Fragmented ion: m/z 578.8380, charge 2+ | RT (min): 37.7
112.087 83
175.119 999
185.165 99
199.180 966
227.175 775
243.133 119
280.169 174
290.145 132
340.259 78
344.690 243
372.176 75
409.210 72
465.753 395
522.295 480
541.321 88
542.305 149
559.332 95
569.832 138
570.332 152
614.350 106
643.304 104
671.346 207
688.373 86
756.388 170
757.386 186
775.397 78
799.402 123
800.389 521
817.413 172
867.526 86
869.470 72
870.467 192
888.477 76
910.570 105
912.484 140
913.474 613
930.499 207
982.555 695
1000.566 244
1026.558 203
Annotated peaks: y1 +R 175.119 | y2 +D 290.145 | y4 +LR 559.332 | y4^2 280.169 | y5 +E 688.373 | y5^2 344.690 | y6 +E 817.413 | y6^2 409.210 | y7 +I 930.499 | y7^2 465.753 | y8^2 +L 522.295 | b2 +IL 227.175 | b3 +I 340.259 | b7 867.526 | b8 +D 982.555 | y4-18 541.321 | y4-17 542.305 | y5-17 671.346 | y6-18 799.402 | y6-17 800.389 | y7-18 912.484 | y7-17 913.474 | y8-17 1026.558 | a2 199.180 | precursor-18^2 569.832 | internal IE 243.133 | internal IEE 372.176 | R-17 immonium 112.087 | precursor-18^2 M+1 570.332
Potential peptides:
1. ILIEELRDR | almost certain, 99%
Modified residues: none
Elemental formula: C50H89N15O16
Monoisotopic mass: 1155.6612 Da
Matched intensity: 85%
Bonds covered: 7 of 8
Observed mass: 1155.661 Da
Stretches of unproven order: L6-R7

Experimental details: The biological material was derived from Homo sapiens. The enzyme used for digestion was trypsin. Fragment ions were generated by HCD.